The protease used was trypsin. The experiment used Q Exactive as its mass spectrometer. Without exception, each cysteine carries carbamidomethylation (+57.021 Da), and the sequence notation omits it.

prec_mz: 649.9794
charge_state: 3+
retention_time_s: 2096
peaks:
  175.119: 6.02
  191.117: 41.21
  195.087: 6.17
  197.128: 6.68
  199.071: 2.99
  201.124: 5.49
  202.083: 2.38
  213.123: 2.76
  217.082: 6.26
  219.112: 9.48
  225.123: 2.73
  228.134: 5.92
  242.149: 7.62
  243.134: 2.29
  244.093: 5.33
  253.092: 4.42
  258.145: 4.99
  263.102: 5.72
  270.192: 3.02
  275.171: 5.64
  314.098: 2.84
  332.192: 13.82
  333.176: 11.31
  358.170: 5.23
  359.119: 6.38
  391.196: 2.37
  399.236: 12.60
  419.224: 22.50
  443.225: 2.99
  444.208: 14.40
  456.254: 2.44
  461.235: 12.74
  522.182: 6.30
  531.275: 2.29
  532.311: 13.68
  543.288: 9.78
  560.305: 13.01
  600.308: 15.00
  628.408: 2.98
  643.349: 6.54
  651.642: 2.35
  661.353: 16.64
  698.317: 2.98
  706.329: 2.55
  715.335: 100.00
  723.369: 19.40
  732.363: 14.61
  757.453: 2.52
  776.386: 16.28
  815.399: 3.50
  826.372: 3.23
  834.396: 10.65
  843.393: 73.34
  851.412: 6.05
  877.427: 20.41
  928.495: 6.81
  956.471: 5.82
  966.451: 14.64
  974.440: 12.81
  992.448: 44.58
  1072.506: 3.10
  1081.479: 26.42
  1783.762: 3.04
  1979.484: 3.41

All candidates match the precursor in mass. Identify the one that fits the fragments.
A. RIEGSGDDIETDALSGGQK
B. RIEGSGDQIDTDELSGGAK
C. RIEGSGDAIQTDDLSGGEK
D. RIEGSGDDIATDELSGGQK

B = RIEGSGDQIDTDELSGGAK. Counting the matched b and y ions gives 10 for A, 17 for B, 8 for C and 9 for D.

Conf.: confident, 99%
Annotated peaks: {"b3-18^2": 191.12, "internal DT-18": 199.07, "y2-17": 201.12, "internal GSG": 202.08, "internal DT": 217.08, "internal IE-18": 225.12, "internal QI": 242.15, "internal IE": 243.13, "internal DQ": 244.09, "y3-17": 258.15, "b2": 270.19, "y3": 275.17, "y4": 332.19, "b7^2": 358.17, "b3": 399.24, "y5": 419.22, "b4": 456.25, "y6": 532.31, "b5": 543.29, "b6": 600.31, "y7-18": 643.35, "y7": 661.35, "b7-17": 698.32, "b7": 715.34, "y8": 776.39, "a8": 815.40, "b8-17": 826.37, "b8": 843.39, "y9": 877.43, "b9": 956.47, "y10-18": 974.44, "y10": 992.45}